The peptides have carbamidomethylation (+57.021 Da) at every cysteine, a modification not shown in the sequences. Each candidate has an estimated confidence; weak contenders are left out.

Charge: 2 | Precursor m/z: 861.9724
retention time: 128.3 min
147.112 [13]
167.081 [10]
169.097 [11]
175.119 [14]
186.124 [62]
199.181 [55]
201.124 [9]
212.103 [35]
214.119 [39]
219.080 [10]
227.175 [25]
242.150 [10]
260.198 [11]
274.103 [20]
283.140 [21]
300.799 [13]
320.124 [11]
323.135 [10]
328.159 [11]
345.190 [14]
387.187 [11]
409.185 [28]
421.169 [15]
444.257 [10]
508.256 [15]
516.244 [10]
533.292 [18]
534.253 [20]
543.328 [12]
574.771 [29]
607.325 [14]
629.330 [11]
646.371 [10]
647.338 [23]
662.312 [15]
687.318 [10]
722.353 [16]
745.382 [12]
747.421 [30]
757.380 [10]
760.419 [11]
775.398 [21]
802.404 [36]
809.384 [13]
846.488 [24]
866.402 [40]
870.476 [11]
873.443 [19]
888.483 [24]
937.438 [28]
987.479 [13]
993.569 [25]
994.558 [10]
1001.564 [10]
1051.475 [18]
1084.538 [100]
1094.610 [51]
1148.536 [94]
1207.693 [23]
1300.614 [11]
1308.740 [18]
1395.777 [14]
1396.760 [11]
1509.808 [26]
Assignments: y1 +K = 147.112, y2 +L = 260.198, y5 +SGE = 533.292, y6 +L = 646.371, y7 +T = 747.421, y8 +V = 846.488, y9 +F = 993.569, y10 +T = 1094.610, y11 +L = 1207.693, y12 +T = 1308.740, y13 +S = 1395.777, y14 +N = 1509.808, b2 +NV = 214.119, b3 +N = 328.159, b5 +ST = 516.244, b6 +L = 629.330, a2 = 186.124, int. SGE = 274.103, int. LSGE = 387.187
Best hit: NVNSTLTFVTLSGELK
P(correct): 90%
Formula: C76H127N19O26
Calculated monoisotopic mass: 1721.9200 Da
Backbone bonds with an ion: 12 of 15

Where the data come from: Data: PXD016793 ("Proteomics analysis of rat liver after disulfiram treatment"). The sample comes from Rattus norvegicus. Sample conditions: strain: Sprague-Dawley; material: liver; treatment: disulfiram; dose: 100 mg/kg body weight; medium: standard diet; time: 12 weeks. The digestion used trypsin. Setup: Q Exactive, HCD.